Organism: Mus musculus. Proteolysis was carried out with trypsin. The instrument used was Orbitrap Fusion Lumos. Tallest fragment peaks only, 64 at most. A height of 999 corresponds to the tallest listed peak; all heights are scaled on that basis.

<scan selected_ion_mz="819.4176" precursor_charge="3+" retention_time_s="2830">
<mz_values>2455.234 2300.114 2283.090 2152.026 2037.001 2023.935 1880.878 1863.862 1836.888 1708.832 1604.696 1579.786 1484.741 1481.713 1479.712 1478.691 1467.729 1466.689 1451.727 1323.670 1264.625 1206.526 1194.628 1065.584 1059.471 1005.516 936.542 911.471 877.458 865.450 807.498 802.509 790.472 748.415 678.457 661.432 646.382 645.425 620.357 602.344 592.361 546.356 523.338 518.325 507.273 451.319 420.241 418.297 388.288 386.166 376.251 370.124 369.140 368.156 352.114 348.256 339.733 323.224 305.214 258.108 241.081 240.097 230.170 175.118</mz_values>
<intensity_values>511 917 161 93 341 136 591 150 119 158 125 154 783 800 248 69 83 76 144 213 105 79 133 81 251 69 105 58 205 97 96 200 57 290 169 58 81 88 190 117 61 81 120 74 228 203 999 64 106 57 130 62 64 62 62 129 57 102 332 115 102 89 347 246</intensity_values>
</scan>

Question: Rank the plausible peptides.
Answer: {"(+304.21)-N(+0.98)SLQEQQEEEEEARK(+304.21)": "almost certain, 99%"}

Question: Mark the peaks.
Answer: 420.241 b1 | 2037.001 y14 | 305.214 cleaved tag | 748.415 b4 | 507.273 b2 | 1323.670 y8 | 877.458 b5 | 451.319 y1 | 620.357 b3 | 678.457 y3 | 1708.832 y11 | 1579.786 y10 | 1451.727 y9 | 1194.628 y7 | 1836.888 y12 | 602.344 b3-H2O | 936.542 y5 | 807.498 y4 | 1065.584 y6 | 1005.516 b6 | 368.156 int. QEQ-H2O | 592.361 a3 | 661.432 y3-NH3 | 790.472 y4-NH3 | 339.733 y3++ | 386.166 int. QEQ

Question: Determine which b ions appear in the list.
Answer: b1, b2, b3, b4, b5 and b6.

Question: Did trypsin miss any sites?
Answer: 1: after R14.

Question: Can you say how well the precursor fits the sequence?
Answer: The theoretical m/z is 819.4181, which gives an error of -0.6 ppm.